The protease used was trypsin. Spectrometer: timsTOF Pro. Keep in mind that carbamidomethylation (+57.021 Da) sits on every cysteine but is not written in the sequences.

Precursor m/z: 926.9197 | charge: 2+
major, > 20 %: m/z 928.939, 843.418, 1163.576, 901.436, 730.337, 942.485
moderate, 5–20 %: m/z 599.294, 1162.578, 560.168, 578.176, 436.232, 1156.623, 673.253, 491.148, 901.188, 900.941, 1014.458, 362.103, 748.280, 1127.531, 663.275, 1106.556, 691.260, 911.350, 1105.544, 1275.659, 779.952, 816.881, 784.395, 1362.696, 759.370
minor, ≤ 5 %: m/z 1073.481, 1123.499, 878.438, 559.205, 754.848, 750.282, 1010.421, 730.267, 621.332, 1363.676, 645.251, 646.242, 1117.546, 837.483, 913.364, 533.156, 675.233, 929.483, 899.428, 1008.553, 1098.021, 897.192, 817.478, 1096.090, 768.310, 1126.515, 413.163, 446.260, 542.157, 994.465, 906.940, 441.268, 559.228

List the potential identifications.
DDMESLGYVLMYFNR
Estimated confidence: secure

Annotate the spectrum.
ion	m/z
b3	362.103
y3	436.232
b4	491.148
b5-H2O	560.168
b5	578.176
y4	599.294
b6-H2O	673.253
b6	691.260
b7-H2O	730.267
y5	730.337
b7	748.280
y6	843.418
b8	911.350
y7	942.485
b9	1010.421
y8	1105.544
y8 iso1	1106.556
b10	1123.499
y9	1162.578
y10	1275.659
y11	1362.696

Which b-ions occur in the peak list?
b3, b4, b5, b6, b7, b8, b9 and b10.

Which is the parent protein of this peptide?
NAD(P)(+)--arginine ADP-ribosyltransferase (XAT740_LOCUS30237, A0A815FLP6, Adineta ricciae), residues 351 to 365; the same sequence is also encoded elsewhere (other genes: 24).

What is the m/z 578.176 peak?
It is b5 at m/z 578.176: the first 5 residues (DDMES), charge 1+.